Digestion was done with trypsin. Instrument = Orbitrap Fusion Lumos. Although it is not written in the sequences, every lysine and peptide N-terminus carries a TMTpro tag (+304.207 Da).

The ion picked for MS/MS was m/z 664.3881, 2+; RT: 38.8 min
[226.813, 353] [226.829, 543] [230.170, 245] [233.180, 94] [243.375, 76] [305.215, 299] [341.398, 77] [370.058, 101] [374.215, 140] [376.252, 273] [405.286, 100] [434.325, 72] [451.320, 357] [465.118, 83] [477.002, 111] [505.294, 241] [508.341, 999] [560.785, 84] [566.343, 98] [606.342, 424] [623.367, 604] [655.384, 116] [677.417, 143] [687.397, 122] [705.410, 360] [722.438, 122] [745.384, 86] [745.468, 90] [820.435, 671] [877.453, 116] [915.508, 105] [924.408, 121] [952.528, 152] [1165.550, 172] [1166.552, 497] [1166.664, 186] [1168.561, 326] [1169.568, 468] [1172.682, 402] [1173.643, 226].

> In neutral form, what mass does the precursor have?
In daltons, 1326.762, from (m/z − 1.00728) × 2.

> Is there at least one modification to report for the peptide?
None.

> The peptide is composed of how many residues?
Residue count: 7.

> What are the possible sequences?
AETVDGK
Reliability: 0.99

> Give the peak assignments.
508.341: y2
820.435: b5
623.367: y3
606.342: b3
705.410: b4
451.320: y1
305.215: intact tag
376.252: b1
505.294: b2
952.528: y6
677.417: a4
687.397: b4-H2O
722.438: y4
655.384: p-H2O²⁺
877.453: b6

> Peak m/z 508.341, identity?
m/z 508.341 = y2; the last 2 residues (GK), charge 1+.

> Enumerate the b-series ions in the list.
b1, b2, b3, b4, b5 and b6.